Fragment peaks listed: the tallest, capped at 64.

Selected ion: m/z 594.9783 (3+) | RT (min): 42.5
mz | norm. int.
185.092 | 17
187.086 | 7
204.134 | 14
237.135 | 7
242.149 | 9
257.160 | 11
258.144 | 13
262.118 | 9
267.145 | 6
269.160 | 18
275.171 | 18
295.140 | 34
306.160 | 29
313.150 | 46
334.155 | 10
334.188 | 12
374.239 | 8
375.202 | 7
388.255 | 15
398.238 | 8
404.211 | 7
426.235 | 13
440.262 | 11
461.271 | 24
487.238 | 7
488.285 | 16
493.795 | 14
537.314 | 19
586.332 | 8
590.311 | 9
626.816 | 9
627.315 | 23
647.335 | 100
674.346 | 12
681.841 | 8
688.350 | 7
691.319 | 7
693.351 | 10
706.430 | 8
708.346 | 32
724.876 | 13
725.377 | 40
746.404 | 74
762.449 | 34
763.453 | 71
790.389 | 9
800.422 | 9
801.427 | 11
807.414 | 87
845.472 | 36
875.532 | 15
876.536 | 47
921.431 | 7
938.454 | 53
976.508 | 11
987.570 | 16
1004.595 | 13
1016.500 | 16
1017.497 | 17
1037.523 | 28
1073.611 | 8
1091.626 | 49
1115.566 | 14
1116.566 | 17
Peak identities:
y(2): 204.134
internal-SGL: 258.144
y(4): 374.239
b(7) 2+: 404.211
y(5): 461.271
y(6): 590.311
y(7): 647.335
b(6)-NH3: 691.319
b(6): 708.346
y(8): 746.404
b(7): 807.414
y(9): 845.472
b(8)-NH3: 921.431
b(8): 938.454
y(10): 976.508
b(9): 1037.523
First choice: KGFNFNVMVVGESGLGK
P(correct): 99%
Modifications: none | Theoretical neutral mass: 1781.9134 Da | Intensity explained: 38% | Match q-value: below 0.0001 | Organism: Chaetomium thermophilum | Neutral mass: 1781.913 Da

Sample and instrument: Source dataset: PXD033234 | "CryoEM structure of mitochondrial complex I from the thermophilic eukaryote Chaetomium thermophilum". The origin of the sample is Thermochaetoides thermophila. Sample conditions: material: purified mitochondrial complex I. The digesting enzyme was trypsin. Acquisition: HCD on Orbitrap Fusion Lumos.